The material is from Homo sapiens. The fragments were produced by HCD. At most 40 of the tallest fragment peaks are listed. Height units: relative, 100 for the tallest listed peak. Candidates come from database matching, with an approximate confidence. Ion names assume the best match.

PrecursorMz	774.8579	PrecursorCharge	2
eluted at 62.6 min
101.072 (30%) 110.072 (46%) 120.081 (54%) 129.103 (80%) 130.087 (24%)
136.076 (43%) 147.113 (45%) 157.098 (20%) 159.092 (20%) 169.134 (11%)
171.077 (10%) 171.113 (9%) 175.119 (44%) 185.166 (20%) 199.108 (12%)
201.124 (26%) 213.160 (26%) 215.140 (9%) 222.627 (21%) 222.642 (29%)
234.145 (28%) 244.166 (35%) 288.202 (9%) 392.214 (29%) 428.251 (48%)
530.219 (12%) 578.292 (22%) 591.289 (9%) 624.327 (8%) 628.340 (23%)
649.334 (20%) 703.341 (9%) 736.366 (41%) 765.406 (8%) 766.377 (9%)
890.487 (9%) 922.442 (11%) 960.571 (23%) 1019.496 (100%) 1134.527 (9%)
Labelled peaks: 147.113 (y1+), 234.145 (y2+), 392.214 (y4+), 578.292 (y5+), 649.334 (y6+), 736.366 (y7+), 922.442 (y8+), 1019.496 (y9+), 1134.527 (y10+), 157.098 (b2+), 530.219 (b6+), 130.087 (y1-NH3+), 129.103 (a2+), 159.092 (W immonium)
Candidates, best first: {"VGSGNDPWSAWSASK": "high"}
Modifications: none | Molecular formula: C68H97N19O23 | Matched intensity: 44% | Bond coverage: 10 of 14 | Residues whose order the peaks leave open: V1-G2, S3-N5, S12-A13